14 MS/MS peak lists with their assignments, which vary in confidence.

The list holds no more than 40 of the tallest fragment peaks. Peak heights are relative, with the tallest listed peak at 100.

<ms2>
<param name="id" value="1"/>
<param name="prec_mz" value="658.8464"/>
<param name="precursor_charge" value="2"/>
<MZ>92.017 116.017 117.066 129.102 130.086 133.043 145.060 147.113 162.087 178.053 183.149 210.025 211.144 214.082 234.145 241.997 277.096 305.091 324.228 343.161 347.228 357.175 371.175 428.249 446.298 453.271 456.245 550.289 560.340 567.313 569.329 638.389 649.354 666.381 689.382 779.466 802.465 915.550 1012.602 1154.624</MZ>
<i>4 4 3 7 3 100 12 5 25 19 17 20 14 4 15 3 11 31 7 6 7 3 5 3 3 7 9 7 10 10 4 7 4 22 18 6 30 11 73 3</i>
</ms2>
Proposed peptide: SGC[Carbamidomethyl]PLLENVISK
Estimated confidence: very high
Other contenders: none close
Precursor mass error: -1.8 ppm
Bond coverage: 10 of 11
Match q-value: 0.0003
Measured neutral mass: 1315.678 Da
Residues the ladder does not order: S1-G2
Interpreted peaks: a2 = 117.066 | y1-H2O = 129.102 | y1-NH3 = 130.086 | imm C(cam) = 133.043 | b2 = 145.060 | y1 = 147.113 | int PL-CO = 183.149 | int PL = 211.144 | y2 = 234.145 | a3 = 277.096 | b3 = 305.091 | int PLL = 324.228 | int ENV = 343.161 | y3 = 347.228 | int LEN = 357.175 | int C[Carbamidomethyl]PL = 371.175 | y4 = 446.298 | int PLLE = 453.271 | int LENV = 456.245 | y5 = 560.340 | int PLLEN = 567.313 | int PLLENV = 666.381 | y6 = 689.382 | y7 = 802.465 | y8 = 915.550 | y9 = 1012.602 | y10-H2O = 1154.624

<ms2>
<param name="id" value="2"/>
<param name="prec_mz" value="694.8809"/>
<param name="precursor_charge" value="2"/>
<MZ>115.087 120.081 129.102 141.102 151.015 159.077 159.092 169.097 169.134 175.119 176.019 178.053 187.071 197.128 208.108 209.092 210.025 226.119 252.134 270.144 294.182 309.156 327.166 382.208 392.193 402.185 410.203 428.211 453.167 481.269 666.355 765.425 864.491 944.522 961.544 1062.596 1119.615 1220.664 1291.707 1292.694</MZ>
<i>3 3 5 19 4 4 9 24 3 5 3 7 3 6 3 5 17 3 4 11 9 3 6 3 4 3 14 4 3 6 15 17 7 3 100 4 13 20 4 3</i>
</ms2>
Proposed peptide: PATGTPVVGGLTYR
Estimated confidence: very high
Other contenders: none close
Precursor mass error: +0.9 ppm
Bond coverage: 9 of 13
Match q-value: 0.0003
Measured neutral mass: 1387.747 Da
Residues the ladder does not order: G9-Y13
Interpreted peaks: a2 = 141.102 | int TG = 159.077 | b2 = 169.097 | int PV-CO = 169.134 | y1 = 175.119 | int PV = 197.128 | b3-H2O = 252.134 | b3 = 270.144 | b4-H2O = 309.156 | b4 = 327.166 | b5-H2O = 410.203 | b5 = 428.211 | y6 = 666.355 | y7 = 765.425 | y8 = 864.491 | y9-NH3 = 944.522 | y9 = 961.544 | y10 = 1062.596 | y11 = 1119.615 | y12 = 1220.664 | y13 = 1291.707

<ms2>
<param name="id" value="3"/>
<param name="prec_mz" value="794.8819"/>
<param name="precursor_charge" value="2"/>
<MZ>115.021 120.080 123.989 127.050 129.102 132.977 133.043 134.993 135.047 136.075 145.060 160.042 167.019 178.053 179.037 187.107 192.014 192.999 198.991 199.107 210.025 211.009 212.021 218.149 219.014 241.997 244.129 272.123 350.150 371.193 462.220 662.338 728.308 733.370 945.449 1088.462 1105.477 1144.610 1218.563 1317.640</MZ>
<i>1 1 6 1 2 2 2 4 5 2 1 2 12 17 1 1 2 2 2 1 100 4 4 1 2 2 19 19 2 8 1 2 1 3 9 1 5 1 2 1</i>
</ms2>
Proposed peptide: [Carbamidomethyl]-DVVIC[Carbamidomethyl]PDASLEDAK
Estimated confidence: low
Other contenders: D[Carbamidomethyl]VVIC[Carbamidomethyl]PDASLEDAK (very low)
Measured neutral mass: 1587.749 Da
Interpreted peaks, assuming the first: y1-H2O = 129.102 | imm C(cam) = 133.043 | a1 = 145.060 | y2 = 218.149 | a2 = 244.129 | b2 = 272.123 | b3 = 371.193 | y4 = 462.220 | y6 = 662.338 | y7 = 733.370 | y9 = 945.449 | y10-NH3 = 1088.462 | y10 = 1105.477 | y11 = 1218.563 | y12 = 1317.640

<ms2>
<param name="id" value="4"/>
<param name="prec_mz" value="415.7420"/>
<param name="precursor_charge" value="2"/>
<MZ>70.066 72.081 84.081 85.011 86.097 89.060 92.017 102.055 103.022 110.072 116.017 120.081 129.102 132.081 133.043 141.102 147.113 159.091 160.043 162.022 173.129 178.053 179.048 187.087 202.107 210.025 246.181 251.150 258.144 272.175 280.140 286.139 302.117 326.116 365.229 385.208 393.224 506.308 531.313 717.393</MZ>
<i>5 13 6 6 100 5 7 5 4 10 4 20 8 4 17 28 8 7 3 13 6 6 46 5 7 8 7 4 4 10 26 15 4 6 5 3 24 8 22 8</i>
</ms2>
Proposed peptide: LWN[Deamidated]GLVK
Estimated confidence: moderate
Other contenders: none close
Measured neutral mass: 829.469 Da
Interpreted peaks: imm V = 72.081 | imm K-NH3 = 84.081 | imm L/I = 86.097 | y1-H2O = 129.102 | y1 = 147.113 | imm W = 159.091 | y2 = 246.181 | a2 = 272.175 | int N[Deamidated]GL = 286.139 | int N[Deamidated]GLV = 385.208 | y5 = 531.313 | y6 = 717.393

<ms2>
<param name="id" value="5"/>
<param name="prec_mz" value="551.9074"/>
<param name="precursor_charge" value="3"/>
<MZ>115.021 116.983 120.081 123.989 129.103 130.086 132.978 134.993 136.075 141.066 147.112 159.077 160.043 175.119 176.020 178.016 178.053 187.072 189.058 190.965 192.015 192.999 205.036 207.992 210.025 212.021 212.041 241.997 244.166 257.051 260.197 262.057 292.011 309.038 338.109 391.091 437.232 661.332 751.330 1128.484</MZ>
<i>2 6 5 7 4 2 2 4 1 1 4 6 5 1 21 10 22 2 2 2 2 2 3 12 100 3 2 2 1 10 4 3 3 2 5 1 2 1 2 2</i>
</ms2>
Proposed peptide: DATTHFETTC[Carbamidomethyl]DDIK
Estimated confidence: high
Other contenders: none close
Precursor mass error: +0.9 ppm
Bond coverage: 5 of 13
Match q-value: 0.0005
Measured neutral mass: 1652.700 Da
Residues the ladder does not order: D1-A2, T3-H5, F6-T8, T9-D12
Interpreted peaks: imm F = 120.081 | y1-H2O = 129.103 | y1-NH3 = 130.086 | y1 = 147.112 | a2 = 159.077 | b2 = 187.072 | y2 = 260.197 | y6 = 751.330 | y9 = 1128.484

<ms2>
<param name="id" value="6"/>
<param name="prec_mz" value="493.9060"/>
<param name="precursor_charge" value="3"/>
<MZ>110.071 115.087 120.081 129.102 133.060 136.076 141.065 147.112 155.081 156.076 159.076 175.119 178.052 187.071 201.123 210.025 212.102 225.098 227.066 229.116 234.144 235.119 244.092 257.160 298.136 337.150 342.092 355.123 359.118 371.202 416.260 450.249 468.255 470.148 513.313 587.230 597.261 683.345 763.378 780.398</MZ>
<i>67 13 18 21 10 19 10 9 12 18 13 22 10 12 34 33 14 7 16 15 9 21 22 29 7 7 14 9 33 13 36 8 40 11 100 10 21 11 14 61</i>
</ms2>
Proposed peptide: VQ[Deamidated]DQDLPNTPHSK
Estimated confidence: high
Other contenders: none close
Precursor mass error: -2.7 ppm
Bond coverage: 8 of 12
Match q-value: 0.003
Measured neutral mass: 1478.696 Da
Residues the ladder does not order: V1-Q2, D3-D5, N8-T9
Interpreted peaks: imm H = 110.071 | y1-H2O = 129.102 | y1 = 147.112 | a2 = 201.123 | b2 = 229.116 | y2 = 234.144 | int DQD = 359.118 | y3 = 371.202 | y4-H2O = 450.249 | y4 = 468.255 | b5 = 587.230 | y6 = 683.345 | y7-NH3 = 763.378 | y7 = 780.398

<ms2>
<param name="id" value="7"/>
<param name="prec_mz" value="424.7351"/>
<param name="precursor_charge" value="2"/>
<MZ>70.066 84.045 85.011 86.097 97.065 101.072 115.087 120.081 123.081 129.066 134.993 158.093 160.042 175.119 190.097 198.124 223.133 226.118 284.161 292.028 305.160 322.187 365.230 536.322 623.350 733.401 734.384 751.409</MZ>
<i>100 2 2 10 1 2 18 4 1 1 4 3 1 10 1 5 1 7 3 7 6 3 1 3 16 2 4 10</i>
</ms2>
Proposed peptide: PQSTLFR
Estimated confidence: very high
Other contenders: none close
Precursor mass error: +0.5 ppm
Bond coverage: 5 of 6
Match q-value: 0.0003
Measured neutral mass: 847.456 Da
Residues the ladder does not order: T4-L5
Interpreted peaks: imm P = 70.066 | imm Q-NH3 = 84.045 | imm L/I = 86.097 | imm Q = 101.072 | imm F = 120.081 | y1-NH3 = 158.093 | y1 = 175.119 | a2 = 198.124 | b2 = 226.118 | y2-NH3 = 305.160 | y2 = 322.187 | y4 = 536.322 | y5 = 623.350 | y6-H2O = 733.401 | y6-NH3 = 734.384 | y6 = 751.409

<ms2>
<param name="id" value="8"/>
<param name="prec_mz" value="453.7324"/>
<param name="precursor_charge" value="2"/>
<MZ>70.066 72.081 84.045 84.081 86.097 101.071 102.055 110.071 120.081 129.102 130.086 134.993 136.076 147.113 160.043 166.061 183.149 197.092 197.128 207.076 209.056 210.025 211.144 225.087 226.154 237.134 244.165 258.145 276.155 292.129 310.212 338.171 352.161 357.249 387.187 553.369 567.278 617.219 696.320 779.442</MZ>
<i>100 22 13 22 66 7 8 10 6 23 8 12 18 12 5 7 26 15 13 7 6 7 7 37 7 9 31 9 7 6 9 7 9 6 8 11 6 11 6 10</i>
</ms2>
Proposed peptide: PLEYQEK
Estimated confidence: moderate
Other contenders: none close
Measured neutral mass: 905.450 Da
Interpreted peaks: imm P = 70.066 | imm E-H2O = 84.045 | imm K-NH3 = 84.081 | imm L/I = 86.097 | imm Q = 101.071 | imm E = 102.055 | y1-H2O = 129.102 | y1-NH3 = 130.086 | imm Y = 136.076 | y1 = 147.113 | a2 = 183.149 | b2 = 211.144 | y2-H2O = 258.145 | y2 = 276.155 | int YQ = 292.129 | y3-NH3 = 387.187 | y4 = 567.278 | y5 = 696.320

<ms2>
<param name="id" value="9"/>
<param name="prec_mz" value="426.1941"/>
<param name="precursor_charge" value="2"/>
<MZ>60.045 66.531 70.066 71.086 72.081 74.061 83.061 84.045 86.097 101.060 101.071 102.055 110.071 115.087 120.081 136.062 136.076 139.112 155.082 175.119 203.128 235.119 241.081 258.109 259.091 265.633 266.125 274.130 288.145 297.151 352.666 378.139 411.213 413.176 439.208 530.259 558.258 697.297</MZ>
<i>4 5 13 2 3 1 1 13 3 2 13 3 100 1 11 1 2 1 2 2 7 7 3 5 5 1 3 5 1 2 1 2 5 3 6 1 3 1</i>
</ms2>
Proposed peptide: HPGFHQE
Estimated confidence: moderate
Other contenders: none close
Measured neutral mass: 850.374 Da
Interpreted peaks: imm P = 70.066 | imm E-H2O = 84.045 | imm Q = 101.071 | imm E = 102.055 | imm H = 110.071 | imm F = 120.081 | int PG = 155.082 | b2 = 235.119 | y2-H2O = 258.109 | y2-NH3 = 259.091 | int HQ = 266.125 | b3-H2O = 274.130 | b6++ = 352.666 | a4 = 411.213 | y3 = 413.176 | b4 = 439.208 | b5-H2O = 558.258 | y6-NH3 = 697.297

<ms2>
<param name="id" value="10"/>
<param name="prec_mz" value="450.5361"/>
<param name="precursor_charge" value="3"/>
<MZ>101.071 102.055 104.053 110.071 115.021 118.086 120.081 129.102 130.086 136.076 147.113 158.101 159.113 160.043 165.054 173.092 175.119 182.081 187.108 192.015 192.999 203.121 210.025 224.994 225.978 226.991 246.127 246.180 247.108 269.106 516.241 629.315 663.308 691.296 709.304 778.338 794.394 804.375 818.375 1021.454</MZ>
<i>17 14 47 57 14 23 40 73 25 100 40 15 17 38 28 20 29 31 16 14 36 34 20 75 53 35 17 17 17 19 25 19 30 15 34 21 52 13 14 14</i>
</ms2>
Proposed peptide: AEFHHSIMSQY
Estimated confidence: low
Other contenders: none close
Measured neutral mass: 1348.586 Da
Interpreted peaks: imm Q = 101.071 | imm E = 102.055 | imm M = 104.053 | imm H = 110.071 | imm F = 120.081 | imm Y = 136.076 | a2 = 173.092 | y1 = 182.081 | b6-H2O = 691.296 | b6 = 709.304 | b7-H2O = 804.375

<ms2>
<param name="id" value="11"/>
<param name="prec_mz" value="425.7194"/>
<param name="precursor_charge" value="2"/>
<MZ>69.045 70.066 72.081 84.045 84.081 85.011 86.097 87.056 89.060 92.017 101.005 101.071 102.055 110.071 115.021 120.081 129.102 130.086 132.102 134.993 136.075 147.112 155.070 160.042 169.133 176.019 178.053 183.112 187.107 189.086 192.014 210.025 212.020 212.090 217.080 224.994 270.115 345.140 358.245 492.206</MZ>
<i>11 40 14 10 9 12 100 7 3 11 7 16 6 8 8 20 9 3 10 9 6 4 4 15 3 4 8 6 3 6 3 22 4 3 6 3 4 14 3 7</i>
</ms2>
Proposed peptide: SEQFINL
Estimated confidence: low
Other contenders: none close
Measured neutral mass: 849.424 Da
Interpreted peaks: imm E-H2O = 84.045 | imm L/I = 86.097 | imm N = 87.056 | imm Q = 101.071 | imm E = 102.055 | imm F = 120.081 | y1 = 132.102 | a2 = 189.086 | b2 = 217.080 | b3 = 345.140 | b4 = 492.206

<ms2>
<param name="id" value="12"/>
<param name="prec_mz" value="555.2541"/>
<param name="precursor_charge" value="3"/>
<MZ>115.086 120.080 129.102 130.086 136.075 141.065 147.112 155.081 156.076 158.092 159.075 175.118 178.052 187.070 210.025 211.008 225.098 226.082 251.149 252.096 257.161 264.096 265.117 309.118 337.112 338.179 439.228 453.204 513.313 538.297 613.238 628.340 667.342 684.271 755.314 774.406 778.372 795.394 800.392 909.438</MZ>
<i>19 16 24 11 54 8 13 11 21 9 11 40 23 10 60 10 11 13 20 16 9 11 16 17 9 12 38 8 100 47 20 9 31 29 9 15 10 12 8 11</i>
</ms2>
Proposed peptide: IHSDC[Carbamidomethyl]AANQQ[Deamidated]VTYR
Estimated confidence: very high
Other contenders: none close
Precursor mass error: -0.9 ppm
Bond coverage: 11 of 13
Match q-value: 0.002
Measured neutral mass: 1662.740 Da
Residues the ladder does not order: I1-H2, T12-Y13
Interpreted peaks: imm Y = 136.075 | y1-NH3 = 158.092 | y1 = 175.118 | int HS = 225.098 | b2 = 251.149 | int TY = 265.117 | b3 = 338.179 | y3 = 439.228 | b4 = 453.204 | y4 = 538.297 | b5 = 613.238 | y5 = 667.342 | b6 = 684.271 | b7 = 755.314 | y6-NH3 = 778.372 | y6 = 795.394 | y7 = 909.438

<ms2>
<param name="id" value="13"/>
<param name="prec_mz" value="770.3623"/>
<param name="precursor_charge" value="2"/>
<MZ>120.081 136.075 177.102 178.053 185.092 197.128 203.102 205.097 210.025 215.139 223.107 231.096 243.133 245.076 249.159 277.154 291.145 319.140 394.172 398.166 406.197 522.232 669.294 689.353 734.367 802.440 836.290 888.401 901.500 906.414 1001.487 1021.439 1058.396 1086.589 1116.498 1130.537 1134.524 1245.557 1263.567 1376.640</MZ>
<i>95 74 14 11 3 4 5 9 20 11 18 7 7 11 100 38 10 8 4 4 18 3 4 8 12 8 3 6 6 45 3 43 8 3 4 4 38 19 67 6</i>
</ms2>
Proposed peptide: YIELDGDRLTTED
Estimated confidence: very high
Other contenders: none close
Precursor mass error: +0.0 ppm
Bond coverage: 6 of 12
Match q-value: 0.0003
Measured neutral mass: 1538.710 Da
Residues the ladder does not order: G6-D7, R8-D13
Interpreted peaks: imm Y = 136.075 | int TT-H2O = 185.092 | int LT-H2O = 197.128 | int TT = 203.102 | int LT = 215.139 | int TE = 231.096 | int IE = 243.133 | y2-H2O = 245.076 | a2 = 249.159 | b2 = 277.154 | b3 = 406.197 | y6 = 734.367 | y8-H2O = 888.401 | y8 = 906.414 | y9 = 1021.439 | y10 = 1134.524 | y11-H2O = 1245.557 | y11 = 1263.567 | y12 = 1376.640

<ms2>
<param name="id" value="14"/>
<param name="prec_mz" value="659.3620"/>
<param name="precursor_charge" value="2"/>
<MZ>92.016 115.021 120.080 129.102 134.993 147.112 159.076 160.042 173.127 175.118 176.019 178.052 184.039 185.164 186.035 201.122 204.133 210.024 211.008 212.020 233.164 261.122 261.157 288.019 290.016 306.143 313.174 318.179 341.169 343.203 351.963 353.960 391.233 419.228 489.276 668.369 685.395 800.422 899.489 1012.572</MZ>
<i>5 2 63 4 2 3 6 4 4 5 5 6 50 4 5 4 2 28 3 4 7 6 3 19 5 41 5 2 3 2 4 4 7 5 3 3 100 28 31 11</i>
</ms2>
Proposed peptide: TGFIVDPVSNLR
Estimated confidence: very high
Other contenders: none close
Precursor mass error: +0.5 ppm
Bond coverage: 7 of 11
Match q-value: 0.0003
Measured neutral mass: 1316.709 Da
Residues the ladder does not order: T1-G2, P7-V8, S9-L11
Interpreted peaks: imm F = 120.080 | b2 = 159.076 | y1 = 175.118 | int FI-CO = 233.164 | int FI = 261.157 | b3 = 306.143 | int GFI = 318.179 | y6++ = 343.203 | a4 = 391.233 | b4 = 419.228 | y4 = 489.276 | y6-NH3 = 668.369 | y6 = 685.395 | y7 = 800.422 | y8 = 899.489 | y9 = 1012.572

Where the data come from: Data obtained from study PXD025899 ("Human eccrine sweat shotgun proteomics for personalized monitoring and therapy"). This sample is of Homo sapiens origin. Protease used: trypsin. Instrument used: Q Exactive Plus. Where isotope peaks gave a fragment's charge, it was converted to its singly charged m/z.